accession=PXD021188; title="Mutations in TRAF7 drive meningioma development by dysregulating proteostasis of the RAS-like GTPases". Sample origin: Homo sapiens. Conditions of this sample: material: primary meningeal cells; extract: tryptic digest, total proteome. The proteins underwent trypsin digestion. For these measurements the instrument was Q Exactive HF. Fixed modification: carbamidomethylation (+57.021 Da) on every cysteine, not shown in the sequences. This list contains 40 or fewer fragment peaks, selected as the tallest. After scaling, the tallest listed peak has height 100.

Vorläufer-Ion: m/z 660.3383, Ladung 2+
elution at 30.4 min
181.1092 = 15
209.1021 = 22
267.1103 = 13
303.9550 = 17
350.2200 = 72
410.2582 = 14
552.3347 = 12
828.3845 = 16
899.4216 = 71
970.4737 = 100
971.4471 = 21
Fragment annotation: 828.3845: y8, 899.4216: y9, 970.4737: y10, 350.2200: b3, 181.1092: internal-HA-CO, 209.1021: internal-HA, 267.1103: internal-EH
Top candidate: VLHAAASAGEHEK
Match confidence: fairly confident, 90%
Mods: none | Molecular formula: C56H90N18O19 | Monoisotopic mass: 1318.6630 Da | Mass error: -0.7 ppm | Intensity explained: 83% | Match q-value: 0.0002 | Source protein: Chromosome transmission fidelity protein 18 homolog (CHTF18, Q8WVB6) | Position in protein: 635-647 | Protein's organism: Homo sapiens | Neutral mass: 1318.662 Da | Order not shown by the fragments: V1-H3, A6-K13